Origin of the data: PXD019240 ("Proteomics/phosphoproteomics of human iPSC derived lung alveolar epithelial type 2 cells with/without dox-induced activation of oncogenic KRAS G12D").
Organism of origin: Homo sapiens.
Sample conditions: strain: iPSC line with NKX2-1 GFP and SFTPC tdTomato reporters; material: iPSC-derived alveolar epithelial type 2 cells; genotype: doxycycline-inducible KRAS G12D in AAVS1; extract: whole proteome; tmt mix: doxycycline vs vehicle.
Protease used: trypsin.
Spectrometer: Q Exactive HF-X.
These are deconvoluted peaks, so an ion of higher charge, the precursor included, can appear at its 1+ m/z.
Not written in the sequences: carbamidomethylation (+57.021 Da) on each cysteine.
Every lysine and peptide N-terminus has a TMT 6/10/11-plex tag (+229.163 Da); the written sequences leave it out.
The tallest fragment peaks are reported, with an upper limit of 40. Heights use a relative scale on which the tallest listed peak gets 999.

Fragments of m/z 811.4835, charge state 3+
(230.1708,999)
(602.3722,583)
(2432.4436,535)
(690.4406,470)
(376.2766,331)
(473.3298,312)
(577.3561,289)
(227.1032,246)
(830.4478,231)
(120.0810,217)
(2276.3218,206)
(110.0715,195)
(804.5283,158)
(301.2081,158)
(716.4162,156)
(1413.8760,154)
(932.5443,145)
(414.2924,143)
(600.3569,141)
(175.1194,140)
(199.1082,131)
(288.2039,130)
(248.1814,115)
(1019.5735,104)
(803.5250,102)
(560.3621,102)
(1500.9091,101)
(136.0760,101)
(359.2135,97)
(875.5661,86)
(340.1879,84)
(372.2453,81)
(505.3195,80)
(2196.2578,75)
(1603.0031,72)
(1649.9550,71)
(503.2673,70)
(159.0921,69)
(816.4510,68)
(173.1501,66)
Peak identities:
120.0810 Imm-F
230.1708 intact tag
359.2135 b1
376.2766 y1
473.3298 y2
503.2673 b3
560.3621 y3
830.4478 b6
932.5443 y7
1019.5735 y8
1413.8760 b9
1500.9091 b10
1603.0031 y11
2432.4436 precursor
Candidate sequences:
1. EGSVLDILKSPGFASPK	almost certain, 99%
PTMs: only the fixed ones | Share of listed intensity explained: 46% | Backbone bonds with an ion: 8 of 16 | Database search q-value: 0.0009 | Protein: Nuclear pore complex protein Nup153 (NUP153, P49790) | Location: 605-621 | Order taken from the database: G2-S3, V4-D6, I7-K9, P11-A14